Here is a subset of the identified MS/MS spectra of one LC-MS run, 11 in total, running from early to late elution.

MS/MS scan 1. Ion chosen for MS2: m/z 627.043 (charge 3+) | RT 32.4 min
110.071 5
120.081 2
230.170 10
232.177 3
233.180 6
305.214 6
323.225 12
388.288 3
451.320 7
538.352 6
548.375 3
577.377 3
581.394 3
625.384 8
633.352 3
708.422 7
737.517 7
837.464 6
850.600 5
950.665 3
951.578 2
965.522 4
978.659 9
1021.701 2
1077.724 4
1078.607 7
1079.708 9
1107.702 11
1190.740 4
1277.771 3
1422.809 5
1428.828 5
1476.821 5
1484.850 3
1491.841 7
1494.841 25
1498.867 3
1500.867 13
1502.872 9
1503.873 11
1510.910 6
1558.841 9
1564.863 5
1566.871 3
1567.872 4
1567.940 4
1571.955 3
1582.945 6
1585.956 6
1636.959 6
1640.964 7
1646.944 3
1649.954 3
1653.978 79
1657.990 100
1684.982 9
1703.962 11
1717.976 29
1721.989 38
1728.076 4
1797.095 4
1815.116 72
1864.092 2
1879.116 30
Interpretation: (tmtpro)-K(tmtpro)LQEM(ox)SSK(tmtpro) (90%)
Calculated mass: 1878.1066 Da | Matched intensity: 19% | Bonds covered: 7 of 7 | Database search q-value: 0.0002 | Species: Rattus norvegicus | Precursor neutral mass: 1878.107 Da
Assignments:
- parent, 1879.12
- b4, 1107.70
- b3, 978.66
- a4, 1079.71
- y3, 625.38
- b1, 737.52
- y7-CH4SO, 1078.61
- y1, 451.32
- y4-CH4SO, 708.42
- intact tag, 305.21
- y2, 538.35
- y5-CH4SO, 837.46
- b2, 850.60
- y6-CH4SO, 965.52
- b5-CH4SO, 1190.74
- a3, 950.67
- b6-CH4SO, 1277.77

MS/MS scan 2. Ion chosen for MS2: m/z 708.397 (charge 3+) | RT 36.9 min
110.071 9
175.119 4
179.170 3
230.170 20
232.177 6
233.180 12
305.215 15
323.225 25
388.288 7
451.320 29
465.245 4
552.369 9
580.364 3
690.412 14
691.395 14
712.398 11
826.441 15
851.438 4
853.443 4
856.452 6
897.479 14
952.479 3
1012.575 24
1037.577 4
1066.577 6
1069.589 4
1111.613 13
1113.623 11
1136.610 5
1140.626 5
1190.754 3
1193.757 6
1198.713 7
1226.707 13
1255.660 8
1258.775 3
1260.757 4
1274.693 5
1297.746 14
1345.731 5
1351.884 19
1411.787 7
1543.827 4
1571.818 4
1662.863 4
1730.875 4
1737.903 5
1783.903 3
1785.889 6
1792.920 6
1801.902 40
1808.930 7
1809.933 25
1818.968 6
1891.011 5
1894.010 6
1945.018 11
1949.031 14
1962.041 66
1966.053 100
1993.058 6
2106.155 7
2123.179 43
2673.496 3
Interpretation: (tmtpro)-C(cam)K(tmtpro)DTLANC(cam)TK(tmtpro) (99%)
Calculated mass: 2122.1696 Da | Matched intensity: 31% | Bonds covered: 8 of 9 | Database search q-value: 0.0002 | Precursor neutral mass: 2122.169 Da
Assignments:
- parent, 2123.18
- y1, 451.32
- b3, 1012.58
- y4, 826.44
- intact tag, 305.22
- y5, 897.48
- b6, 1297.75
- b5, 1226.71
- y7, 1111.61
- y3, 712.40
- b4, 1113.62
- y2, 552.37
- a5, 1198.71
- b7, 1411.79
- b8, 1571.82
- a8, 1543.83
- b1, 465.25

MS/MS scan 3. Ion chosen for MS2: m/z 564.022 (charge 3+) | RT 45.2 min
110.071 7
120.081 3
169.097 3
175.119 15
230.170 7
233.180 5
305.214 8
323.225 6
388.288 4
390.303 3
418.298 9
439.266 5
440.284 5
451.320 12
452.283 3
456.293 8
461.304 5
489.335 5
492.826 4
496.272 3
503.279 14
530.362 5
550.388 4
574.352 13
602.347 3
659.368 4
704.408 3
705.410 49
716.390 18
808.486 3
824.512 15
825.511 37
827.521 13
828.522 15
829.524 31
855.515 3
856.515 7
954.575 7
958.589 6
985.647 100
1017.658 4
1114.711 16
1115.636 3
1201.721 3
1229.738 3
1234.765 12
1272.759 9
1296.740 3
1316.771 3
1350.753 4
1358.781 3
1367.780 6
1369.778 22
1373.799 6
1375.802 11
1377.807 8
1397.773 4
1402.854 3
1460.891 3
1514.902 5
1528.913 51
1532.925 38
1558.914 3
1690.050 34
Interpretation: (tmtpro)-LATDPK(tmtpro)PAIR (99%)
Calculated mass: 1689.0434 Da | Matched intensity: 36% | Bonds covered: 6 of 9 | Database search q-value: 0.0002 | Precursor neutral mass: 1689.044 Da
Assignments:
- y6, 985.65
- b4, 705.41
- parent, 1690.05
- y1, 175.12
- b6, 1234.77
- b1, 418.30
- y9, 1272.76
- y4, 456.29
- intact tag, 305.21
- b2, 489.34
- y4-NH3, 439.27
- b8, 1402.85
- y8, 1201.72
- a1, 390.30

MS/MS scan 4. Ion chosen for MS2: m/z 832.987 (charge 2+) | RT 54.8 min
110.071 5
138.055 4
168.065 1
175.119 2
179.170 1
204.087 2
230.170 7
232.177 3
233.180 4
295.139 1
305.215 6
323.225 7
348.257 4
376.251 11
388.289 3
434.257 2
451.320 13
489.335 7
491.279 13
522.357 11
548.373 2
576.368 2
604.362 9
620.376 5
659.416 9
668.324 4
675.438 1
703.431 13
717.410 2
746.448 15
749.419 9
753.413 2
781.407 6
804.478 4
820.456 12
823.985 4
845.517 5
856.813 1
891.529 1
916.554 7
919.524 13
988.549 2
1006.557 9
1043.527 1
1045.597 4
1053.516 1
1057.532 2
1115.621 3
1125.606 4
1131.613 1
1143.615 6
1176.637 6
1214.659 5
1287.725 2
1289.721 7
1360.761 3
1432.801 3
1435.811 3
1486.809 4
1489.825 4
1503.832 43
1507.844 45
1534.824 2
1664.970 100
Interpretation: (tmtpro)-ALMEAVSHAK(tmtpro) (99%)
Calculated mass: 1663.9577 Da | Matched intensity: 57% | Bonds covered: 9 of 9 | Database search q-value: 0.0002 | Species: Rattus norvegicus | Precursor neutral mass: 1663.959 Da
Assignments:
- parent, 1664.97
- y4, 746.45
- b6, 919.52
- y1, 451.32
- b5, 820.46
- y2, 522.36
- b1, 376.25
- b4, 749.42
- y3, 659.42
- b7, 1006.56
- y6, 916.55
- y9, 1289.72
- b2, 489.34
- intact tag, 305.22
- y8, 1176.64
- b8, 1143.62
- b9, 1214.66
- b3, 620.38
- imm. H, 110.07
- y5, 845.52
- y7, 1045.60
- a1, 348.26
- b8-H2O, 1125.61
- parent-H2O 2+, 823.99
- a8, 1115.62
- b7-H2O, 988.55
- a6, 891.53

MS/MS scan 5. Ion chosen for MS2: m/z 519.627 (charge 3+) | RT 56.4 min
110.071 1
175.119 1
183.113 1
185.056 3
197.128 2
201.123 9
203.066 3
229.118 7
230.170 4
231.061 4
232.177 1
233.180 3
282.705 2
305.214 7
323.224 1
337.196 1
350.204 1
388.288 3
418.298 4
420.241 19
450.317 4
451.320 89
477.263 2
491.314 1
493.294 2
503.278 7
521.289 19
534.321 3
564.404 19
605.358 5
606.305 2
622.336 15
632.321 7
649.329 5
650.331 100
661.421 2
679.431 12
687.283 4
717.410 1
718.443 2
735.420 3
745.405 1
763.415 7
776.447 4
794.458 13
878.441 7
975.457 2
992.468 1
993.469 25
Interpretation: (tmtpro)-DTEIDDLK(tmtpro) (99%)
Calculated mass: 1555.8590 Da | Matched intensity: 87% | Bonds covered: 7 of 7 | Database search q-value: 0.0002 | Species: Rattus norvegicus | Precursor neutral mass: 1555.859 Da
Assignments:
- b3, 650.33
- y1, 451.32
- b6, 993.47
- b1, 420.24
- y2, 564.40
- b2, 521.29
- a3, 622.34
- y4, 794.46
- y3, 679.43
- int ID-CO, 201.12
- b4, 763.42
- b3-H2O, 632.32
- intact tag, 305.21
- b2-H2O, 503.28
- int ID, 229.12
- b5, 878.44
- y4-H2O, 776.45
- int DD, 231.06
- int DD-CO, 203.07
- a4, 735.42
- a2, 493.29
- b6-H2O, 975.46
- y2 2+, 282.71
- y3-H2O, 661.42
- b4-H2O, 745.41

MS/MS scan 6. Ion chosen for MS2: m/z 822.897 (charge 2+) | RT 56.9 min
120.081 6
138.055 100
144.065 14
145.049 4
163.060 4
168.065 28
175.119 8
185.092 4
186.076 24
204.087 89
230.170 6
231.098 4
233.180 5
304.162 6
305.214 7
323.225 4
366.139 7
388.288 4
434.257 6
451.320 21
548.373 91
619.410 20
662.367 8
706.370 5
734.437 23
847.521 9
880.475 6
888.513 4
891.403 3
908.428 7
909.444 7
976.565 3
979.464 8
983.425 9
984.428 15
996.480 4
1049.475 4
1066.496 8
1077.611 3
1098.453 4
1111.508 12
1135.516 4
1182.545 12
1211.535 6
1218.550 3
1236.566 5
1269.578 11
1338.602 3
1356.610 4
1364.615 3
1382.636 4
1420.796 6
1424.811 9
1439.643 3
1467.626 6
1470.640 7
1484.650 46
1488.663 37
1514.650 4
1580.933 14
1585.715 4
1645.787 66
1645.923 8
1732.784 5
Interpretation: (tmtpro)-ELDFAAC(cam)TEER (90%)
Calculated mass: 1643.7786 Da | Matched intensity: 8% | Bonds covered: 6 of 10 | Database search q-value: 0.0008 | Species: Rattus norvegicus | Precursor neutral mass: 1643.779 Da
Assignments:
- y8, 983.43
- b3, 662.37
- y1, 175.12
- intact tag, 305.21
- y10, 1211.54
- imm. F, 120.08
- y2, 304.16
- b5, 880.48
- b1, 434.26
- y9, 1098.45

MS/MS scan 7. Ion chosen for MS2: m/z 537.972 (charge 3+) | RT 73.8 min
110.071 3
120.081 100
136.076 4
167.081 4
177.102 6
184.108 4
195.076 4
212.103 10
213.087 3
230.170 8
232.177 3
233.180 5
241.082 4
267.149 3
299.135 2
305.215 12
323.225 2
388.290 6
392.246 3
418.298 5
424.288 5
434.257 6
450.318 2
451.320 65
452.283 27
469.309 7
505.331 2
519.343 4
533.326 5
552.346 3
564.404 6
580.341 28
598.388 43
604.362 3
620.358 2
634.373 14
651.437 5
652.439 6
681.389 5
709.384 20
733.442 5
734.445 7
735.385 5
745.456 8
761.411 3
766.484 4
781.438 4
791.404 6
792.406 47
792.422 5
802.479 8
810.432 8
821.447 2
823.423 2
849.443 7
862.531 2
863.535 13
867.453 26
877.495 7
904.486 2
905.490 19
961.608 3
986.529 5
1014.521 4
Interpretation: (tmtpro)-FQETGFFK(tmtpro) (99%)
Calculated mass: 1610.8954 Da | Matched intensity: 58% | Bonds covered: 7 of 7 | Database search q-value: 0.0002 | Species: Rattus norvegicus | Precursor neutral mass: 1610.894 Da
Assignments:
- imm. F, 120.08
- y1, 451.32
- y2, 598.39
- b2, 580.34
- b1, 452.28
- b5, 867.45
- b3, 709.38
- intact tag, 305.22
- y4, 802.48
- b4, 810.43
- y3, 745.46
- b5-H2O, 849.44
- a3, 681.39
- a6, 986.53
- b4-H2O, 792.42
- a1, 424.29
- b6, 1014.52
- a2, 552.35

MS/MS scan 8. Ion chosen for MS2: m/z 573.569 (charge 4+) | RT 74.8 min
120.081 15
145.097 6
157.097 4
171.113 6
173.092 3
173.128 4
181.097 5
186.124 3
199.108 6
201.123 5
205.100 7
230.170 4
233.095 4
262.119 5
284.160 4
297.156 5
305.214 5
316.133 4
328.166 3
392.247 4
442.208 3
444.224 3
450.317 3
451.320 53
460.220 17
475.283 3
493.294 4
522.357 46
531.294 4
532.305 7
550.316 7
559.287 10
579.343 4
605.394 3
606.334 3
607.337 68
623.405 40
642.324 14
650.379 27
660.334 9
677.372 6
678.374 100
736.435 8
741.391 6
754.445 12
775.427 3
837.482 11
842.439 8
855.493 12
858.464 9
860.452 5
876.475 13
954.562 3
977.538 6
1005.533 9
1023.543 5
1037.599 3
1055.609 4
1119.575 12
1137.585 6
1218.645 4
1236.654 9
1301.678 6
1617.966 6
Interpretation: (tmtpro)-STGGAPTFNVTVTMTAK(tmtpro) (99%)
Calculated mass: 2290.2488 Da | Matched intensity: 86% | Bonds covered: 16 of 16 | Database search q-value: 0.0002 | Species: Rattus norvegicus | Precursor neutral mass: 2290.247 Da
Assignments:
- b5, 678.37
- b4, 607.34
- y1, 451.32
- y2, 522.36
- y3, 623.41
- a5, 650.38
- int PTFN, 460.22
- imm. F, 120.08
- b7, 876.48
- y5, 855.49
- b9-H2O, 1119.58
- y4, 754.45
- y5-H2O, 837.48
- int PTFNV, 559.29
- b8-H2O, 1005.53
- b7-H2O, 858.46
- int PTFNVT, 660.33
- b10, 1236.65
- y4-H2O, 736.44
- b3-H2O, 532.31
- b3, 550.32
- int TM-CO, 205.10
- int TA-CO, 145.10
- b9, 1137.59
- int PT, 199.11
- int PT-CO, 171.11
- int FN, 262.12
- int PT-H2O, 181.10
- b8, 1023.54
- int VT, 201.12
- intact tag, 305.21
- b10-H2O, 1218.65
- b1, 392.25
- a4, 579.34
- int TM, 233.10
- int VT-CO, 173.13
- y7, 1055.61
- b2, 493.29
- b6, 775.43
- b2-H2O, 475.28
- y3-H2O, 605.39
- y7-H2O, 1037.60
- y6, 954.56
- int TA, 173.09

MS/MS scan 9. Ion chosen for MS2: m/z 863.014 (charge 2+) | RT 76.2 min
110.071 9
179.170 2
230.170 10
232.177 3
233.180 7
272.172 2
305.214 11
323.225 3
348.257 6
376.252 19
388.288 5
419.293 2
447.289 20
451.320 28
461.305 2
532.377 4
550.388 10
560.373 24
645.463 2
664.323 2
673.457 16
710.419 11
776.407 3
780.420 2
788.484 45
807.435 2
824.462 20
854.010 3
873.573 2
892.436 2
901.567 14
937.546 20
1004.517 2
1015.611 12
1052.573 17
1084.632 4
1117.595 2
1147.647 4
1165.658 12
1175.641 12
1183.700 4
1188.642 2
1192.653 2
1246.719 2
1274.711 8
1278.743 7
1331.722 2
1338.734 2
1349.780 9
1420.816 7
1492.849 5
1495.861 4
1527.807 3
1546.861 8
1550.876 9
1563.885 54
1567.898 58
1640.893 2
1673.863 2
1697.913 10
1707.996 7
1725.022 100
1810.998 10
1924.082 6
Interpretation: (tmtpro)-AALLDINC(cam)VK(tmtpro) (99%)
Calculated mass: 1724.0152 Da | Matched intensity: 64% | Bonds covered: 9 of 9 | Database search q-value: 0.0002 | Species: Rattus norvegicus | Precursor neutral mass: 1724.013 Da
Assignments:
- parent, 1725.02
- b5, 788.48
- y1, 451.32
- b3, 560.37
- b2, 447.29
- y5, 937.55
- y4, 824.46
- b1, 376.25
- y6, 1052.57
- b4, 673.46
- b6, 901.57
- y7, 1165.66
- b7, 1015.61
- b8, 1175.64
- y3, 710.42
- intact tag, 305.21
- y2, 550.39
- y9, 1349.78
- b9, 1274.71
- y8, 1278.74
- a1, 348.26
- a3, 532.38
- y7-H2O, 1147.65
- parent-H2O 2+, 854.01
- a6, 873.57
- a4, 645.46
- y4-NH3, 807.44
- a2, 419.29
- a9, 1246.72

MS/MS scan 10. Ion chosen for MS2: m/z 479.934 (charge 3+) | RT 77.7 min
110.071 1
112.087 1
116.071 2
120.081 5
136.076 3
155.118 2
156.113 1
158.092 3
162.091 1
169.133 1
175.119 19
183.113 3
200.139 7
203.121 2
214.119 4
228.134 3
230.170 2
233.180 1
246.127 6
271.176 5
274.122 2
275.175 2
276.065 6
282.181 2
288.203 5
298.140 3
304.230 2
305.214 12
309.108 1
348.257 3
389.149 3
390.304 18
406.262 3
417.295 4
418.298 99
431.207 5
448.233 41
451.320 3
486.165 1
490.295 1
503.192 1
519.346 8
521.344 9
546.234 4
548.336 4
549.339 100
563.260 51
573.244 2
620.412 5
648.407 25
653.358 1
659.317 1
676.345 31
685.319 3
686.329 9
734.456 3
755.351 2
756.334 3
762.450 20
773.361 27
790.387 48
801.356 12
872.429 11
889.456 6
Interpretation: (tmtpro)-LMVNLDC(cam)IR (99%)
Calculated mass: 1436.7804 Da | Matched intensity: 86% | Bonds covered: 8 of 8 | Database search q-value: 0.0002 | Precursor neutral mass: 1436.780 Da
Assignments:
- b2, 549.34
- b1, 418.30
- y4, 563.26
- y6, 790.39
- y3, 448.23
- y5, 676.35
- y6-NH3, 773.36
- b3, 648.41
- b4, 762.45
- y1, 175.12
- a1, 390.30
- intact tag, 305.21
- y7-NH3, 872.43
- a2, 521.34
- int NL-CO, 200.14
- y7, 889.46
- int C(cam)I-CO, 246.13
- int DC(cam), 276.07
- y2, 288.20
- a3, 620.41
- y2-NH3, 271.18
- y3-NH3, 431.21
- y4-NH3, 546.23
- int VN, 214.12
- y1-NH3, 158.09
- int LDC(cam), 389.15
- a4, 734.46
- int NL, 228.13
- int C(cam)I, 274.12
- y5-NH3, 659.32
- imm. R-NH3, 112.09
- int NLDC(cam), 503.19

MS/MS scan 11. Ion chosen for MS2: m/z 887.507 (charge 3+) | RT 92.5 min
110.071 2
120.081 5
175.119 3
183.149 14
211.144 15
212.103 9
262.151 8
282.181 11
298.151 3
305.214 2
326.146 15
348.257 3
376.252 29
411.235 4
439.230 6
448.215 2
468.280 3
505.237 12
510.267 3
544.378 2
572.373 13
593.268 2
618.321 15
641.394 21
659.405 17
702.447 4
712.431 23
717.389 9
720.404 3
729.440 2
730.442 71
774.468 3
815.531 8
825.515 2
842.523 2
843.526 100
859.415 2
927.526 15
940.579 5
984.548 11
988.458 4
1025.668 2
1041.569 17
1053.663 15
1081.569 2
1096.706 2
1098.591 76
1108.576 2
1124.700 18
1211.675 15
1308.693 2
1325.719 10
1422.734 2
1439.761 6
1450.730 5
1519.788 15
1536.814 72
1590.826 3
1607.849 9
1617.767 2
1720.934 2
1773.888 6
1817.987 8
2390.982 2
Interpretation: (tmtpro)-APVSALPLAPNNLGGGPIVLGGESR (99%)
Calculated mass: 2659.4982 Da | Matched intensity: 93% | Bonds covered: 21 of 24 | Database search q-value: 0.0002 | Species: Rattus norvegicus | Precursor neutral mass: 2659.499 Da
Assignments:
- b6, 843.53
- y12, 1098.59
- y16, 1536.81
- b5, 730.44
- b1, 376.25
- b5-H2O, 712.43
- b4-H2O, 641.39
- b9, 1124.70
- y11, 1041.57
- b4, 659.41
- y13, 1211.68
- b8, 1053.66
- int LP, 211.14
- y6, 618.32
- y16-NH3, 1519.79
- int PNN, 326.15
- y9, 927.53
- int LP-CO, 183.15
- b3, 572.37
- y5, 505.24
- int ALP, 282.18
- y10, 984.55
- y14, 1325.72
- int PN, 212.10
- y7, 717.39
- y17, 1607.85
- y19, 1817.99
- a6, 815.53
- y2, 262.15
- int PNNL, 439.23
- y15, 1439.76
- b7, 940.58
- a5, 702.45
- y1, 175.12
- y17-NH3, 1590.83
- a1, 348.26
- int PVSAL, 468.28
- a8, 1025.67
- y12-NH3, 1081.57
- y4, 448.22
- b6-H2O, 825.52
- a9, 1096.71
- intact tag, 305.21
- a3, 544.38
- y14-NH3, 1308.69
- y15-NH3, 1422.73
- y18, 1720.93

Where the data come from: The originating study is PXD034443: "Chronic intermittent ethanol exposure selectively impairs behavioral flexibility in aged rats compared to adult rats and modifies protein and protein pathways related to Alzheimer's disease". The sample derives from Rattus norvegicus. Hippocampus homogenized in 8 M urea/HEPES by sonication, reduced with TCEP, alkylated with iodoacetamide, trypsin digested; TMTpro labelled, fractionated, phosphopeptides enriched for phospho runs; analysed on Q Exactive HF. Sample details: material: hippocampus; time: aged (70 weeks old at start); tmt mix: ethanol gavage and water gavage rats; fraction: 12. Protease: trypsin. Instrument of acquisition: Q Exactive HF.